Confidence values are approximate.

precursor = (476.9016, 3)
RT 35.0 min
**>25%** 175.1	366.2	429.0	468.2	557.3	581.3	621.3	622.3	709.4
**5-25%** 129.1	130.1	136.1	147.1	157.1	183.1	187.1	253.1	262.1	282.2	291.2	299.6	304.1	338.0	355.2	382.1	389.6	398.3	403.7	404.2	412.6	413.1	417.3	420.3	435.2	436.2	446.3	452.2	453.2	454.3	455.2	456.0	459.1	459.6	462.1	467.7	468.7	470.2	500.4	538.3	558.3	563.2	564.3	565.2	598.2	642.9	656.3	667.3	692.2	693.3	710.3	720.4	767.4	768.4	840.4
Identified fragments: y1-H2O (157.1) | y1 (175.1) | b2 (253.1) | b5++ (291.2) | y2 (304.1) | b6++ (355.2) | b3 (366.2) | y3 (417.3) | b4-H2O (435.2) | b4 (453.2) | b10++ or b5-H2O (563.2) | b5 (581.3) | y5 (621.3) | y5 isotope (622.3) | b6 (709.4) | b6 isotope (710.3) | y6 (720.4)
Peptide call: DHLSQQVGM[Oxidation]LER
Conf.: confident
Next best: none
Elemental formula: C58H97N19O21S
Calculated monoisotopic mass: 1427.6827 Da
Error: +0.2 ppm
Matched intensity: 34%
Cleavages seen: 9 of 11
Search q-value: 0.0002
From protein: FYVE and coiled-coil domain-containing protein 1 (FYCO1, Q9BQS8)
Residues: 544-555
Species: Homo sapiens
Observed mass: 1427.683 Da

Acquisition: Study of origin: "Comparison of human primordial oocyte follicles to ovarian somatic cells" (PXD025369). Sample source (organism): Homo sapiens. Sample details: clinical group: ovarian surgery patients. Cleaved with trypsin. Fragmentation by HCD; spectra measured on Orbitrap Eclipse. The fragment scans are low resolution (about ±0.5 m/z).